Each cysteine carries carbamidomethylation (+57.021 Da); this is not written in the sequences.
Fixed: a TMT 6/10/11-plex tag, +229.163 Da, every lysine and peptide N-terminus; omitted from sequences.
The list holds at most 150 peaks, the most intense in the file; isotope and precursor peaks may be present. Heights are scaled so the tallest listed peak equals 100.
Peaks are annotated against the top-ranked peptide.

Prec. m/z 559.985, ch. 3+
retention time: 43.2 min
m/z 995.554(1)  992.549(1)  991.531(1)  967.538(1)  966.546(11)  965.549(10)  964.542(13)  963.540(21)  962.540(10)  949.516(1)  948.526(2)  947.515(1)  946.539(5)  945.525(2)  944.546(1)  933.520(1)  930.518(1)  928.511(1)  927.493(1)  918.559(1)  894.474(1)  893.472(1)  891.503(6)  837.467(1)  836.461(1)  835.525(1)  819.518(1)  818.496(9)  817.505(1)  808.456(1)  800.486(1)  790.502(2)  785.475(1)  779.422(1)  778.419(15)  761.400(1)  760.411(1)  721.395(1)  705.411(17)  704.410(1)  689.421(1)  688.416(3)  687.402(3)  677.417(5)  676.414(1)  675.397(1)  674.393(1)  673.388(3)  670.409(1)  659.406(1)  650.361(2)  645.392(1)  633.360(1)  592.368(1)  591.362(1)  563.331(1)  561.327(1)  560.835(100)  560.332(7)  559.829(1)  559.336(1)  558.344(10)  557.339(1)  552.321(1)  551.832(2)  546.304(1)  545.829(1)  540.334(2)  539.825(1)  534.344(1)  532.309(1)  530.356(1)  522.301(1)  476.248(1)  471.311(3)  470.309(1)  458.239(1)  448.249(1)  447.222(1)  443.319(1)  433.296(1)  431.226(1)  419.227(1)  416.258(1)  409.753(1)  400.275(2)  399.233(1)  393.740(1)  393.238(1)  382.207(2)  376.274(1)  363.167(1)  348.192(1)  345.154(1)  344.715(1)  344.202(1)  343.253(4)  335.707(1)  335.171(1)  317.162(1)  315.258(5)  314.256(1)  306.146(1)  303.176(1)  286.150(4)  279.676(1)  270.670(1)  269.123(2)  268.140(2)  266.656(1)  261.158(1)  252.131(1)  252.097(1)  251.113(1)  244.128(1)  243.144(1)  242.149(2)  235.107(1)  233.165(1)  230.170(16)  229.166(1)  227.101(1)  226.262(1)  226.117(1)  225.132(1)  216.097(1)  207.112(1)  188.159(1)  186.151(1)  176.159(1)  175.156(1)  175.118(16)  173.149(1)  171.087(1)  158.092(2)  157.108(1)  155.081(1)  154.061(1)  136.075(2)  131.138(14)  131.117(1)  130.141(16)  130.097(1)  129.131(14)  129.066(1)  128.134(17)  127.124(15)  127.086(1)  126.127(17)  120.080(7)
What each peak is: y1 = 376.274; y2 = 433.296; y3 = 534.344; y4 = 591.362; y5 = 688.416; y5++ = 344.715; y6 = 785.475; y6++ = 393.238; b2 = 447.222; b4 = 673.388; b5 = 836.461; b6 = 893.472; y5-H2O = 670.409; y5-H2O++ = 335.707; a2 = 419.227; a3 = 532.309; a4 = 645.392; a5 = 808.456; imm. Y = 136.075; intact tag = 230.170; tag reporter = 126.127; tag reporter = 127.124; tag reporter = 128.134; tag reporter = 129.131; tag reporter = 130.141; tag reporter = 131.138; y6++ M+1 = 393.740; y4 M+1 = 592.368; b4 M+1 = 674.393; b4 M+2 = 675.397; y5 M+1 = 689.421; b5 M+1 = 837.467; b6 M+1 = 894.474
Peptide matches:
1. GCLLYGPPGTGK, probability 0.90
Modifications: only the fixed ones; Elemental formula: C70[13C]8H126N16[15N]2O20S; Intensity explained: 28%; Bonds covered: 9 of 11; From protein: 26S proteasome regulatory subunit 10B (PSMC6, P62333); Location: 169-180

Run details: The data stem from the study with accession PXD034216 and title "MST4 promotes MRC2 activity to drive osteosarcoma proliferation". The sample is from Homo sapiens. The sample: strain: SaOS-2; material: osteosarcoma cells; tmt mix: MST4 overexpression and empty vector control, three replicates each. Protein cleavage by trypsin. Acquired on Orbitrap Fusion with HCD.